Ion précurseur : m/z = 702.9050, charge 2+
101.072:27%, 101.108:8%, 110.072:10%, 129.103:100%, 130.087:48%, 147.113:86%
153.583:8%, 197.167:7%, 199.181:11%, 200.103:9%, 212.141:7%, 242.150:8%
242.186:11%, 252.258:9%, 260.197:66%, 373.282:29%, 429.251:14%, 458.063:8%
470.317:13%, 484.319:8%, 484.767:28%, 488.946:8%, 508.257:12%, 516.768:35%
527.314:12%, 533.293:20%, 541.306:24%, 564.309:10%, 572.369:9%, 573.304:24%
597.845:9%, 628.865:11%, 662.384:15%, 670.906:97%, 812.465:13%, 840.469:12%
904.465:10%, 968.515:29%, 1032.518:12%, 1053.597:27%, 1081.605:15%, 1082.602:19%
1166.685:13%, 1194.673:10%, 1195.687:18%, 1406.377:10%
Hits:
#1 KM(ox)RVSNTAQLLK, strong
Theoretical neutral mass: 1403.7919 Da
Precursor error: +2.5 ppm
Explained intensity: 65%
Cleavages seen: 5 of 11
From protein: Transcriptional regulator, LuxR family (NITMOv2_4457, A0A0K2GIR6)
Residues: 70-81
Order taken from the database: K1-T7
Assigned peaks:
  101.072 imm(Q)
  101.108 a1+
  129.103 y1-H2O+
  130.087 y1-NH3+
  147.113 y1+
  212.141 b2-CH4SO+
  242.186 y2-H2O+
  260.197 y2+
  373.282 y3+
  484.319 y4-NH3+
  508.257 b9-NH3++
  516.768 b9++
  564.309 b10-H2O++
  572.369 y5+
  573.304 b10++
  670.906 precursor-CH4SO++
  840.469 b8-CH4SO+
  904.465 b8+
  1032.518 b9+
  1081.605 b10-CH4SO+
  1082.602 b10-CH4SO+ M+1

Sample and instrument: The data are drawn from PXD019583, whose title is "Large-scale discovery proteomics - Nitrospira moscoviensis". The sample was taken from Nitrospira moscoviensis. The sample: strain: M-1; genome: NZ_CP011801.1; material: cells; medium: NOB mineral salts medium with nitrite; setting: membrane bioreactor, steady state; extract: membrane protein fraction (DDM solubilised). Protease used: trypsin. Acquisition instrument: Q Exactive.